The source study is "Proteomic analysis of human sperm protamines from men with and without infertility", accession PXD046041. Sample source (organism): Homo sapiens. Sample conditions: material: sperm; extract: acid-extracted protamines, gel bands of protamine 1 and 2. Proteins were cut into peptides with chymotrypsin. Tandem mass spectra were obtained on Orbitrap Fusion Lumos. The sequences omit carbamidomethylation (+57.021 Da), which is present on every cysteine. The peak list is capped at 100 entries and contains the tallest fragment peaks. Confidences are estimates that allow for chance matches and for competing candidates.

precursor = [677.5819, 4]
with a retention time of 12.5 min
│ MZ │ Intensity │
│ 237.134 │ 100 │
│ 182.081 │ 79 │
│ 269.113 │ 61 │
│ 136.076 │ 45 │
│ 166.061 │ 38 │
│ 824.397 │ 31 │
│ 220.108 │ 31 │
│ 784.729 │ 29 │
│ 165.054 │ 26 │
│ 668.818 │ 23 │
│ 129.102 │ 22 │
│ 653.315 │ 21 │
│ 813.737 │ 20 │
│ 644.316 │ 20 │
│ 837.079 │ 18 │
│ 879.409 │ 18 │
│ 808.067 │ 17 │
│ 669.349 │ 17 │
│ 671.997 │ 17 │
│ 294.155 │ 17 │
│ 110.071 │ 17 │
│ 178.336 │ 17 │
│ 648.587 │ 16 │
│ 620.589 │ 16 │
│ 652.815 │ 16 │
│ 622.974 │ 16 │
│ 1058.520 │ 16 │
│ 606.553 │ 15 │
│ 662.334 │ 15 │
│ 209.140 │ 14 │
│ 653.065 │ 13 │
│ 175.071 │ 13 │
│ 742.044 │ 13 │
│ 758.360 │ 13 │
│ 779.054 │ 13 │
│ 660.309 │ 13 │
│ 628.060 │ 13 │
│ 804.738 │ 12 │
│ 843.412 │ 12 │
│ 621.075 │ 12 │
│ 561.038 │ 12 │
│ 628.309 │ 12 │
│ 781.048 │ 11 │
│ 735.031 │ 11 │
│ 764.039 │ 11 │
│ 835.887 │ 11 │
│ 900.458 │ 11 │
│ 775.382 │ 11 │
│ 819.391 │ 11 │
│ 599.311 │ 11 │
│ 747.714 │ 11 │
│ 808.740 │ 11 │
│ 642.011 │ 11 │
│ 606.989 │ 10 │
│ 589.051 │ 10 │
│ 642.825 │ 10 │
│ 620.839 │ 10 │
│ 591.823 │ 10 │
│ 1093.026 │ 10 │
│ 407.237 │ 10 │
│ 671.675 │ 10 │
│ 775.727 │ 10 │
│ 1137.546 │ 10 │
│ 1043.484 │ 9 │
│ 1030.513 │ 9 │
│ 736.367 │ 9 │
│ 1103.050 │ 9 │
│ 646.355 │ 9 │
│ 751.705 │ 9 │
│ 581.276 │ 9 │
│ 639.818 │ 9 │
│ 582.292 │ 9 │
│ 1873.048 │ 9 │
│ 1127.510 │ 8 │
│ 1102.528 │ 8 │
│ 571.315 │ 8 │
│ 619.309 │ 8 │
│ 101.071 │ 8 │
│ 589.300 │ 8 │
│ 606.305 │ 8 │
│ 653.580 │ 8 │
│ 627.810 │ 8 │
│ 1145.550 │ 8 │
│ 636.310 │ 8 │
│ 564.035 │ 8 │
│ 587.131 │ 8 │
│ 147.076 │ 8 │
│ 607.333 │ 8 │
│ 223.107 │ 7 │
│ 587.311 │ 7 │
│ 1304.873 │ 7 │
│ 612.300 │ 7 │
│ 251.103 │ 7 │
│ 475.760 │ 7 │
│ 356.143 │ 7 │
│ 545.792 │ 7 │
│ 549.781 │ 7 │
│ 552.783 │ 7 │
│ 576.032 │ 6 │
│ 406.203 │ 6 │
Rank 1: VHGLSKEQASASGAQ(+0.98)KGRTQGGSQSSY
Reliability: 95%
Formula: C110H179N37O43; Bond coverage: 14 of 26; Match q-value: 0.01; Protein: Semenogelin-2 (SEMG2, Q02383); Position in protein: 168-194; Species: Homo sapiens; Residues whose order the peaks leave open: S5-K6, E7-A9, A11-A14, G17-S23
Interpreted peaks:
| m/z | ion |
|---|---|
| 182.081 | y1 |
| 269.113 | y2 |
| 356.143 | y3 |
| 1127.510 | y11 |
| 628.309 | y12++ |
| 835.887 | y17++ |
| 879.409 | y18++ |
| 1043.484 | y21++ |
| 824.397 | y25+++ |
| 652.815 | y26++++ |
| 237.134 | b2 |
| 294.155 | b3 |
| 407.237 | b4 |
| 475.760 | b9++ |
| 662.334 | b14++ |
| 742.044 | b23+++ |
| 784.729 | b24+++ |
| 813.737 | b25+++ |
| 251.103 | y2-H2O |
| 619.309 | y12-H2O++ |
| 545.792 | b11-H2O++ |
| 589.300 | b12-H2O++ |
| 209.140 | a2 |
| 101.071 | imm Q |
| 110.071 | imm H |
| 136.076 | imm Y |
| 653.065 | y26++++ M+1 |
| 653.315 | y26++++ M+2 |